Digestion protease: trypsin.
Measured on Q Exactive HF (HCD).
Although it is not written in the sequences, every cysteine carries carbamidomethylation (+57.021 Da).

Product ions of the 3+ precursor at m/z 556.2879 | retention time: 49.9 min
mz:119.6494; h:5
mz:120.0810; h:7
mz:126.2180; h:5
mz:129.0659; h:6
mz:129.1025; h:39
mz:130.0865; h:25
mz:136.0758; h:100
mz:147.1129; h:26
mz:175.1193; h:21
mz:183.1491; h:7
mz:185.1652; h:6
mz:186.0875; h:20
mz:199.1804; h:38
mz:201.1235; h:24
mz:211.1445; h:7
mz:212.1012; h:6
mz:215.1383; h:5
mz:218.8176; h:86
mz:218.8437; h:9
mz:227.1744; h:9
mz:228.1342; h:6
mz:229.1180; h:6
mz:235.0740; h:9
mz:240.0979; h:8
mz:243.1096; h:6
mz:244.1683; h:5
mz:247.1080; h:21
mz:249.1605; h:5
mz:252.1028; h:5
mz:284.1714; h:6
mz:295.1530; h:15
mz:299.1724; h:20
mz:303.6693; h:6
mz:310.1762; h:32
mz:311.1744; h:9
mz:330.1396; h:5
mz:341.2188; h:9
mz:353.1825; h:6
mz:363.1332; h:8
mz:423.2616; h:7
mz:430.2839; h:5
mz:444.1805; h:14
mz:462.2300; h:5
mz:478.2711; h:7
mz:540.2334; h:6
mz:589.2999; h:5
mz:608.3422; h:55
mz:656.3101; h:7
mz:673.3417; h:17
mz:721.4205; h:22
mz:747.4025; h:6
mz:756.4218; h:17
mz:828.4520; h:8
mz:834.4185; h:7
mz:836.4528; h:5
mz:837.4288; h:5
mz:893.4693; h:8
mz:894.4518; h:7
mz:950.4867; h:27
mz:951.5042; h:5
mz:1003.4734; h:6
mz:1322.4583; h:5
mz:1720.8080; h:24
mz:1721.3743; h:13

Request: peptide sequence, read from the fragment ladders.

In neutral form, the 3+ precursor at m/z 556.2879 has a mass of 1665.842 Da.

y ladder, read from the C-terminal end, beginning with water plus a proton (19.018):
y1 147.1129: +128.0951 = K
y2 310.1762: +163.0633 = Y
y3 423.2616: +113.0854 = L/I
y5 608.3422: +185.0806 = maybe A + N, or G + Q; order not shown
y6 721.4205: +113.0783 = L/I
y7 836.4528: +115.0323 = D
y8 893.4693: +57.0165 = G
y9 950.4867: +57.0174 = G
Delta (MH+ - last y): 716.36 = a gap, not read here

Take a proton (1.007) as the start and read the b series from the N-terminus:
b2 227.1744: +226.1671 = maybe L/I + L/I
b(n) 589.2999: +362.1255 = a gap, not read here

Across the two ladders, b 589.2999 to the complement of y 950.4867: 128.07 = Q

Combined: (226.1671 Da)(362.1255 Da)QGGDL(185.0806 Da)LYK. These steps give only the mass of each gap. Each L may be isoleucine.

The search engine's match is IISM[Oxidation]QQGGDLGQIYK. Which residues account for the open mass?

Gap 226.1671 -> II (226.168)
Gap 362.1255 -> SM[Oxidation]Q (362.126)
Gap 185.0806 -> GQ (185.080)
Whole peptide: calculated 1665.840 Da, measured 1665.842.

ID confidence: firm, 99%
Matched peaks:
136.0758,imm(Y)
608.3422,y5
129.1025,y1-H2O
199.1804,a2
310.1762,y2
950.4867,y9
147.1129,y1
130.0865,y1-NH3
721.4205,y6
299.1724,int. LGQ
227.1744,b2
363.1332,int. SM[Oxidation]Q
893.4693,y8
423.2616,y3
243.1096,int. QGG
589.2999,b5
836.4528,y7